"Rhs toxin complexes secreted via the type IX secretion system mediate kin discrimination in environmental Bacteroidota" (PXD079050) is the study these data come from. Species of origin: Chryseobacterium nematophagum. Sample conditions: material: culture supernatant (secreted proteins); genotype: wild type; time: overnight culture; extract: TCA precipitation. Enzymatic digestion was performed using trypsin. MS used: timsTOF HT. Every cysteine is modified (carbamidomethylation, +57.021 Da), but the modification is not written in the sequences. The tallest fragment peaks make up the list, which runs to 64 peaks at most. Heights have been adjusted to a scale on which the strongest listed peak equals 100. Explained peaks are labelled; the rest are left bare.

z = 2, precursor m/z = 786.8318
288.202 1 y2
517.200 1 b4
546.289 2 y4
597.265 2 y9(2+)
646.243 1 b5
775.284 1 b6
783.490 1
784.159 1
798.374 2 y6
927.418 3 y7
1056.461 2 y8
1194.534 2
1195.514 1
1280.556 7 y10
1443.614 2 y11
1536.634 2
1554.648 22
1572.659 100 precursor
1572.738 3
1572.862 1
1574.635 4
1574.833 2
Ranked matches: {"EYSHEEHDEEIR": "confident"}
PTMs: none
Elemental formula: C65H93N19O27
Calculated mass: 1571.6488 Da
Error: +0.1 ppm
Intensity explained: 76%
Protein match: Polyribonucleotide nucleotidyltransferase (pnp, A0A3M7TIS5)
Neutral mass: 1571.649 Da